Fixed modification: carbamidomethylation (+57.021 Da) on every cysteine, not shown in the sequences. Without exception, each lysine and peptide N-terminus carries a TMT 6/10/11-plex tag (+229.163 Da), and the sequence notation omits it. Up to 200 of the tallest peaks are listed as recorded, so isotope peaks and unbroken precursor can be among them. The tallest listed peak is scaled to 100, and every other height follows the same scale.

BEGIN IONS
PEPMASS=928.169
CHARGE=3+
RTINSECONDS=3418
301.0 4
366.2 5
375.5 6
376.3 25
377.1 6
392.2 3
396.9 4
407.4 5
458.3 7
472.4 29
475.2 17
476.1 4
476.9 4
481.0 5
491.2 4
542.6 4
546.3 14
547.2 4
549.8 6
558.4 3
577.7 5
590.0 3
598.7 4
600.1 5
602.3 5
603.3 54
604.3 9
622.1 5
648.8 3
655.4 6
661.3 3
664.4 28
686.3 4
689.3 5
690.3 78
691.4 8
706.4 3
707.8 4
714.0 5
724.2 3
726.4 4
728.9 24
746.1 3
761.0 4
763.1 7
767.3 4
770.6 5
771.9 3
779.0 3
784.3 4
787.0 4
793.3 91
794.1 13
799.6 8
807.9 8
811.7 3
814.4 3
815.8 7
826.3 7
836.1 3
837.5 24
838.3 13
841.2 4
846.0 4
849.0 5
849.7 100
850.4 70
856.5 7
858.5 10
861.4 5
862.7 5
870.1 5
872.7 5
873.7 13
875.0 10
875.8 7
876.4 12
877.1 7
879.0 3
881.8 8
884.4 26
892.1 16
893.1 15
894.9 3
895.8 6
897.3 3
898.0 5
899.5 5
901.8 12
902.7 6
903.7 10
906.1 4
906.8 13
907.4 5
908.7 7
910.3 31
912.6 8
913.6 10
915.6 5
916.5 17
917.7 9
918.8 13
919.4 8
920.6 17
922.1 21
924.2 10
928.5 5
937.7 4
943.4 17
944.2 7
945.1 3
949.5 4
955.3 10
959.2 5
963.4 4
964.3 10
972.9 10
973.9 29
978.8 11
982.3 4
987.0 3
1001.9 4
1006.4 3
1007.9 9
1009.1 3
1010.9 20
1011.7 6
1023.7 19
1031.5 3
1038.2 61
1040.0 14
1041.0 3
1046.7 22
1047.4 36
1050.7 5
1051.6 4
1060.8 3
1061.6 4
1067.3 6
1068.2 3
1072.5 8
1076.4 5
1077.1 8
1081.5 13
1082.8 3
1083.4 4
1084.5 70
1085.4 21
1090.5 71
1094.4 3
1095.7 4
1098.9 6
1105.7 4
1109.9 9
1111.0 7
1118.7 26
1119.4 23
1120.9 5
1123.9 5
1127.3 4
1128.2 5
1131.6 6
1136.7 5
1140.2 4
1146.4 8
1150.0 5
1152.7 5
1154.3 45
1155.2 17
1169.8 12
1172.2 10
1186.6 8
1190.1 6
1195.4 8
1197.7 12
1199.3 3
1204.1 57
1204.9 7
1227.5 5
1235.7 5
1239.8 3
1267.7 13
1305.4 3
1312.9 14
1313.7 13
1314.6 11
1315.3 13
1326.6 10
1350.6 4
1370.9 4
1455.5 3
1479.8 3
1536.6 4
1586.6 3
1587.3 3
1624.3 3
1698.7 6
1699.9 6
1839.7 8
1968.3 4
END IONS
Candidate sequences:
  VKQEPGTEEEICSFSGAVK (firm, 99%)
Calculated mass: 2781.4827 Da | Matched intensity: 46% | Cleavages seen: 11 of 18 | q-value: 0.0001 | Protein match: E3 ubiquitin-protein ligase TRIM33 (Trim33, Q99PP7) | Position in protein: 790-808 | Organism: Mus musculus | Stretches of unproven order: K2-E4, P5-E9, C12-S13
Fragment assignments: 376.3 = y1 | 377.1 = y1+i | 472.4 = b4²⁺ | 475.2 = y2 | 476.1 = y2+i | 546.3 = y3 | 547.2 = y3+i | 603.3 = y4 | 604.3 = y4+i | 690.3 = y5 | 691.4 = y5+i | 793.3 = b10²⁺ or y12²⁺ | 837.5 = y6 | 838.3 = y6+i | 849.7 = b11²⁺ | 907.4 = y7-NH3 | 920.6 = y15²⁺ | 922.1 = precursor-H2O³⁺ | 943.4 = b4 | 973.9 = b13²⁺ | 1038.2 = b14-H2O²⁺ | 1040.0 = y17-H2O²⁺ | 1047.4 = b14²⁺ | 1081.5 = b15-H2O²⁺ | 1084.5 = y8 | 1085.4 = y8+i | 1090.5 = b15²⁺ | 1109.9 = b16-H2O²⁺ | 1119.4 = b16²⁺ | 1154.3 = b17²⁺ | 1197.7 = y9 | 1204.1 = b18²⁺ | 1227.5 = y18²⁺ | 1326.6 = y10

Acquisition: The sample was sourced from Mus musculus. Cleaved with trypsin. Fragmentation by CID. Expect fragment mass errors of up to 0.5 m/z.